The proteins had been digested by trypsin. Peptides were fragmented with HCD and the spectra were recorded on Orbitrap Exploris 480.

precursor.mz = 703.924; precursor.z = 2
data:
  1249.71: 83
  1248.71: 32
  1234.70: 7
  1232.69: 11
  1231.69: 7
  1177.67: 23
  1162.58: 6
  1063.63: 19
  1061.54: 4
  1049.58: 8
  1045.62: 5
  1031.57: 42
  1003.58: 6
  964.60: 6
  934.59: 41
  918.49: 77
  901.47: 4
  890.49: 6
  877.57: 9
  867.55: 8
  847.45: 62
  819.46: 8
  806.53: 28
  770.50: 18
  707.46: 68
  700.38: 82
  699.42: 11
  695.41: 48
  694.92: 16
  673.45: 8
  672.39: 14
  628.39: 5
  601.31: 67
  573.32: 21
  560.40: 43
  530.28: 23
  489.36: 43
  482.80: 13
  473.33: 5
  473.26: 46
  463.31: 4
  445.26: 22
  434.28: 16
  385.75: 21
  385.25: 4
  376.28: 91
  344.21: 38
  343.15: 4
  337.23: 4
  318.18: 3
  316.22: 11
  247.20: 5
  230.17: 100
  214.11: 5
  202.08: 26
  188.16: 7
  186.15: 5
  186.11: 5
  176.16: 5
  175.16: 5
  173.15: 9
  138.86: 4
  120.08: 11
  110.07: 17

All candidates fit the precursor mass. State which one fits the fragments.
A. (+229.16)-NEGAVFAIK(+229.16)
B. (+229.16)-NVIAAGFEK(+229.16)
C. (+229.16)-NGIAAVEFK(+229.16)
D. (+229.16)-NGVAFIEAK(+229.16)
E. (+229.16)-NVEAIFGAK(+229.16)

It is A, (+229.16)-NEGAVFAIK(+229.16). The number of matched b and y ions is 16 for A, 4 for B, 4 for C, 4 for D and 4 for E.

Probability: 99%
What each peak is:
* 120.08 = imm F
* 230.17 = cleaved tag
* 316.22 = a1
* 318.18 = internal AVF
* 344.21 = b1
* 376.28 = y1
* 445.26 = a2
* 473.26 = b2
* 489.36 = y2
* 530.28 = b3
* 560.40 = y3
* 573.32 = a4
* 601.31 = b4
* 672.39 = a5
* 694.92 = parent-H2O^2
* 695.41 = parent-NH3^2
* 700.38 = b5
* 707.46 = y4
* 806.53 = y5
* 819.46 = a6
* 847.45 = b6
* 877.57 = y6
* 890.49 = a7
* 901.47 = b7-NH3
* 918.49 = b7
* 934.59 = y7
* 1003.58 = a8
* 1031.57 = b8
* 1045.62 = y8-H2O
* 1063.63 = y8
Probably mixed in: (+229.16)-VEGIAHITGGGLYENVPR (3+), giving b4 628.39, b5 699.42, y10 1061.54, y11 1162.58